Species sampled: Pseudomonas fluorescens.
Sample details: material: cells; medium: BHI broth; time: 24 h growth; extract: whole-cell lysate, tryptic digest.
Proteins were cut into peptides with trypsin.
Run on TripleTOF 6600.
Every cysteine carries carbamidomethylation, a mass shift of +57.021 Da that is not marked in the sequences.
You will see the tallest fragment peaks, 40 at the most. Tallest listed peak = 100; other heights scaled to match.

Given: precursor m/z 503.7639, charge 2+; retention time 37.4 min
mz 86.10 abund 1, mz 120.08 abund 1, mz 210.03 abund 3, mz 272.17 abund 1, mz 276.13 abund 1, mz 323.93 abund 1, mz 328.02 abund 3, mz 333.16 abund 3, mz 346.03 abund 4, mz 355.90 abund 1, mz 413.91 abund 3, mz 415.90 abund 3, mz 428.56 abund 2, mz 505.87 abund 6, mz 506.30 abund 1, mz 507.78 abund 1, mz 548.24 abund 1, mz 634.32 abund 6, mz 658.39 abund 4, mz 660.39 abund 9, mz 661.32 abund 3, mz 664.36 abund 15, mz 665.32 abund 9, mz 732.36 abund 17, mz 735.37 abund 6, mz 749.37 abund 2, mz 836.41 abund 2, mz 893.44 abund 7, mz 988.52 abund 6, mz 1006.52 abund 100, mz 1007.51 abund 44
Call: LGTTGEMVAK
P(correct): 0.90
Next best: n/a
Modifications: none; Elemental formula: C42H75N11O15S; Error: -3.2 ppm; Explained intensity: 46%
Peak annotations:
86.10 → imm L/I
634.32 → y6
735.37 → y7
836.41 → y8
893.44 → y9
1006.52 → precursor